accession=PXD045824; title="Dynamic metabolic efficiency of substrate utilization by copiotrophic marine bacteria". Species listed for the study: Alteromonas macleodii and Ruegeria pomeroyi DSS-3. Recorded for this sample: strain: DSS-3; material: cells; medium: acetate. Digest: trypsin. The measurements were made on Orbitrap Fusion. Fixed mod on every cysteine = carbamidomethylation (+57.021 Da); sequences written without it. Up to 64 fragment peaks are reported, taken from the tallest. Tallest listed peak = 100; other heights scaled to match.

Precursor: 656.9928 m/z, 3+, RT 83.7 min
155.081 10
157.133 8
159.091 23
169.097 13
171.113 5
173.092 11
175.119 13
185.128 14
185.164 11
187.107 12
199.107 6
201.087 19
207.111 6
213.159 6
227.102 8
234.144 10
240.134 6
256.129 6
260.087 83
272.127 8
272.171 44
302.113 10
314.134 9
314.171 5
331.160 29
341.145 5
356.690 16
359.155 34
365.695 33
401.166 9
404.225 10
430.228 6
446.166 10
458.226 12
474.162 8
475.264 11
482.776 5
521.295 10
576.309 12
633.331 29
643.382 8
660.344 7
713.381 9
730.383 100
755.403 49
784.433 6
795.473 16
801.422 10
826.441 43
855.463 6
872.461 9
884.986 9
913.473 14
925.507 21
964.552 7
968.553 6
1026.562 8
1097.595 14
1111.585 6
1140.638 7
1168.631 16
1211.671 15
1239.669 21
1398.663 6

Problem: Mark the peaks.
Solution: 260.087 b3, 755.403 y7, 826.441 y8, 359.155 b4, 331.160 a4, 159.091 W immonium, 925.507 y9, 458.226 b5, 521.295 y5, 234.144 y2, 401.166 int. LGDD, 474.162 int. GDDW, 1398.663 y13, 430.228 a5, 1111.585 y10, 341.145 b4-H2O

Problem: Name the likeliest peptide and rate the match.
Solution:
- SGDVVLGDDWVAPHSTVSK [firm, 99%]
Likely interfering peptide: AELSGLRADLAAAPGTAASAR (3+, m/z 657.02): 175.119 y1, 201.087 b2, 314.171 b3, 404.225 y4, 475.264 y5, 576.309 y6, 633.331 y7, 730.383 y8, 801.422 y9, 872.461 y10, 913.473 b9, 1026.562 b10, 1097.595 b11, 1168.631 b12, 1239.669 b13